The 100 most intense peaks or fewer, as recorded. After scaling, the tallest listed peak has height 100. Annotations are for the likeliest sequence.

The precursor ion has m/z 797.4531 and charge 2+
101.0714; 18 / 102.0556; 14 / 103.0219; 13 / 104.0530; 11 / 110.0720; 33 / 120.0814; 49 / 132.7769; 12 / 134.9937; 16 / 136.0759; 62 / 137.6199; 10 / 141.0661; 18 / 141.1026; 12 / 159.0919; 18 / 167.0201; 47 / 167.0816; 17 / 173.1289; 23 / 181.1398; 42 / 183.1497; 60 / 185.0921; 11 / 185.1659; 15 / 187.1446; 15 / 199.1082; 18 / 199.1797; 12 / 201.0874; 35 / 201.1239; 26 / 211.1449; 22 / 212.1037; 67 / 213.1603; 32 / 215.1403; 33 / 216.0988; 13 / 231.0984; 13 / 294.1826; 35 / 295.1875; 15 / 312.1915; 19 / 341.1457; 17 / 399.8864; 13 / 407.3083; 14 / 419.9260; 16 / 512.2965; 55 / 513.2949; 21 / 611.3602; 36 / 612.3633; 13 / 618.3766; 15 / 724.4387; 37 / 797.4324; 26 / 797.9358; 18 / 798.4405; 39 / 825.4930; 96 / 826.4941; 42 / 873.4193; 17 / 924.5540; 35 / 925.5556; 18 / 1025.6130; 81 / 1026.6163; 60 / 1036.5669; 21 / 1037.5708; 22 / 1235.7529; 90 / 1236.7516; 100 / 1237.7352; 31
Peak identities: 181.1398: y1, 512.2965: y4, 611.3602: y5, 724.4387: y6, 825.4930: y7, 924.5540: y8, 1025.6130: y9, 1235.7529: y11, 618.3766: y11++, 141.0661: b2-H2O, 212.1037: b3-H2O, 341.1457: b4-H2O, 173.1289: TV-CO internal, 183.1497: PI-CO internal, 185.1659: IV-CO internal, 187.1446: IT-CO internal, 201.0874: AE internal, 201.1239: TV internal, 211.1449: PI internal, 213.1603: IV internal, 215.1403: IT internal, 294.1826: PIT-H2O internal, 312.1915: PIT internal, 102.0556: immonium E, 136.0759: immonium Y, 295.1875: PIT-H2O internal iso1, 513.2949: y4 iso1, 612.3633: y5 iso1, 826.4941: y7 iso1, 925.5556: y8 iso1, 1026.6163: y9 iso1, 1236.7516: y11 iso1
Peptide matches:
* GTAEPITVTIVPAYR(+6) | 99%
Modifications: a heavy SILAC label on R15 | Chemical formula: C66[13C]6H118N18O22 | Monoisotopic mass: 1592.8869 Da | Precursor mass error: +3.0 ppm | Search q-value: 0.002 | From protein: 2'-5'-oligoadenylate synthase-like protein (OASL, Q15646) | Residues: 144-158 | Protein's organism: Homo sapiens | Precursor neutral mass: 1592.892 Da

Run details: Sample from Homo sapiens. Recorded for this sample: strain: SNU-16; material: cells; health: stomach cancer; fraction: fraction 6. The protease used was trypsin. Which instrument and fragmentation? Q Exactive and HCD.